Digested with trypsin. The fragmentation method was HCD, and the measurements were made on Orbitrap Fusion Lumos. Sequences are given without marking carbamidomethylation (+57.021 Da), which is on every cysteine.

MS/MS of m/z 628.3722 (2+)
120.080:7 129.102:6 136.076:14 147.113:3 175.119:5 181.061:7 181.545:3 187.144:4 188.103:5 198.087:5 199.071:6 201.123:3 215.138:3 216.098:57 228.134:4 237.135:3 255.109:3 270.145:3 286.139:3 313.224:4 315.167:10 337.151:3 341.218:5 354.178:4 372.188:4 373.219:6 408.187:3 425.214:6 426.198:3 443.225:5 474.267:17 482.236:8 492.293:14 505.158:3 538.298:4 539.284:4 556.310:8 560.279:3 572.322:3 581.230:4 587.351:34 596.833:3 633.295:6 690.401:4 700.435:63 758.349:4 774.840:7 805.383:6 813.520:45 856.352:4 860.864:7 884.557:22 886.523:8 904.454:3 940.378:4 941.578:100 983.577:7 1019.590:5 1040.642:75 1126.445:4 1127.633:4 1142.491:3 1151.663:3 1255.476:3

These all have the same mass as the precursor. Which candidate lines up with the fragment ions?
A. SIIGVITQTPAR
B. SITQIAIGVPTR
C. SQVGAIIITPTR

The answer is SQVGAIIITPTR, option C. How many b and y ions does each candidate match? 3 for A, 3 for B and 14 for C.

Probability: 0.99
Peak identities:
y1	175.119
y3	373.219
y4	474.267
y5	587.351
y6	700.435
y7	813.520
y8	884.557
y9	941.578
y10	1040.642
b2	216.098
b3	315.167
b4	372.188
b5	443.225
b6	556.310
b2-18	198.087
b2-17	199.071
b4-18	354.178
b5-18	425.214
b5-17	426.198
b6-18	538.298
b6-17	539.284
a2	188.103
internal IT-28	187.144
internal IT	215.138
internal QV	228.134
internal VGAI	341.218